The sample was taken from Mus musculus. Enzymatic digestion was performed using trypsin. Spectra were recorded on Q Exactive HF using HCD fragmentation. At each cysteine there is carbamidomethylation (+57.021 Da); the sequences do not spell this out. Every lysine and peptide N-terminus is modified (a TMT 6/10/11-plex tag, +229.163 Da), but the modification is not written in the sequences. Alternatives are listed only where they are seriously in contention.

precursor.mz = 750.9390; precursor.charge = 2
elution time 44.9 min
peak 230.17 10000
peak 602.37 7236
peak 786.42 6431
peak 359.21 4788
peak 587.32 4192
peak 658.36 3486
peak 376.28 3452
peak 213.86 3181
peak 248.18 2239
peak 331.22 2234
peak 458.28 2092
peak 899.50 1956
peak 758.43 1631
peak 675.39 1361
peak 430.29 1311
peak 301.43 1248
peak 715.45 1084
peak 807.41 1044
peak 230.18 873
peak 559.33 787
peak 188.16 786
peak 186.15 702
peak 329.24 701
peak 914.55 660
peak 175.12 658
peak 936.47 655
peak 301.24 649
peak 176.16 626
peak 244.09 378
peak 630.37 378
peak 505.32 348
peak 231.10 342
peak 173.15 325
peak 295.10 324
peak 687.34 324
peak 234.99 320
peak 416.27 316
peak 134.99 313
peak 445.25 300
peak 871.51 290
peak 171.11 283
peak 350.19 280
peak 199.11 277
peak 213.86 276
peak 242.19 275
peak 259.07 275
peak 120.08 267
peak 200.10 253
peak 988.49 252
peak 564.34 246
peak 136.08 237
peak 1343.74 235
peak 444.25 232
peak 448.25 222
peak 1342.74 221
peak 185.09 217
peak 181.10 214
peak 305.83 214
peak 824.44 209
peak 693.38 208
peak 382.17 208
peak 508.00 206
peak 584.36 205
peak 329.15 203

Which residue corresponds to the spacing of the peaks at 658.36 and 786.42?
The step is 128.06; glutamine (Q) has residue mass 128.06 and matches it.

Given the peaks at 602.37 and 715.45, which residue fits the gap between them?
Observed 113.08, residue mass 113.08, matched to leucine or isoleucine (L/I).

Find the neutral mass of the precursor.
1499.863 Da, obtained as 2 × (m/z − 1.00728).

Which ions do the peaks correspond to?
230.17 intact tag, 602.37 y3, 786.42 b5, 359.21 b1, 587.32 b3, 658.36 b4, 376.28 y1, 331.22 a1, 458.28 b2, 899.50 b6, 758.43 a5, 430.29 a2, 715.45 y4, 559.33 a3, 914.55 y6, 630.37 a4, 505.32 y2, 871.51 a6, 200.10 internal AQ, 584.36 y3-H2O, 329.15 internal EAQ

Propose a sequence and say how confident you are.
EVEAQLPEK
P(correct): 99%

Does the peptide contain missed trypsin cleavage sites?
None present.

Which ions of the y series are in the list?
y1, y2, y3, y4 and y6.

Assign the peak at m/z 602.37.
m/z 602.37 is identified as y3, representing the last 3 residues (PEK), charge 1+.

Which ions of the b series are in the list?
b1, b2, b3, b4, b5 and b6.